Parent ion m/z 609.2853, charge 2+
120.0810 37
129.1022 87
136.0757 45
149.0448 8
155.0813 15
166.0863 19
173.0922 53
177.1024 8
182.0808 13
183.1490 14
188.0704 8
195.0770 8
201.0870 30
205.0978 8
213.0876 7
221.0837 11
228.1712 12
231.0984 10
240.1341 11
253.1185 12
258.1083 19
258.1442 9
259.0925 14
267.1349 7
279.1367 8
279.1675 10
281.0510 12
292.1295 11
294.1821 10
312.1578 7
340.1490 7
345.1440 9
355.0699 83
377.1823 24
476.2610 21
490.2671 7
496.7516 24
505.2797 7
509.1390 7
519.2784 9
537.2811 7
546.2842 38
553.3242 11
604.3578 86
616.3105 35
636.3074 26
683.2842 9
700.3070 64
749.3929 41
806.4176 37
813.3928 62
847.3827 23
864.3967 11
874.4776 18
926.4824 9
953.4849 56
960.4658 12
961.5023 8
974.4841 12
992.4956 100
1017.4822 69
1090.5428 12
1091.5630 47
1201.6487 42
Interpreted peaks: {"y1+": 182.0808, "y5+": 700.3070, "y6+": 813.3928, "y7+": 960.4658, "y8+": 1017.4822, "b2+": 201.0870, "b3+": 258.1083, "y2-H2O+": 292.1295, "y5-CH4SO+": 636.3074, "y5-NH3+": 683.2842, "y6-CH4SO+": 749.3929, "y8-CH4SO+": 953.4849, "a2+": 173.0922, "imm(F)": 120.0810, "imm(Y)": 136.0757}
Top candidate: AEGFISRM(+15.99)QY (secure, 99%)
Modifications: oxidation on M8; Share of listed intensity explained: 35%

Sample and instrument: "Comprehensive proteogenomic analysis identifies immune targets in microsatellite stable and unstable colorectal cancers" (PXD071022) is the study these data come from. The material is from Homo sapiens. Conditions of this sample: material: primary tumor tissue (sigmoid colon); clinical group: colon adenocarcinoma; extract: HLA class I peptides (W6/32 immunoprecipitation). Keep in mind that nobody digested this sample with a protease before measuring it. Tandem mass spectra were obtained on Orbitrap Ascend.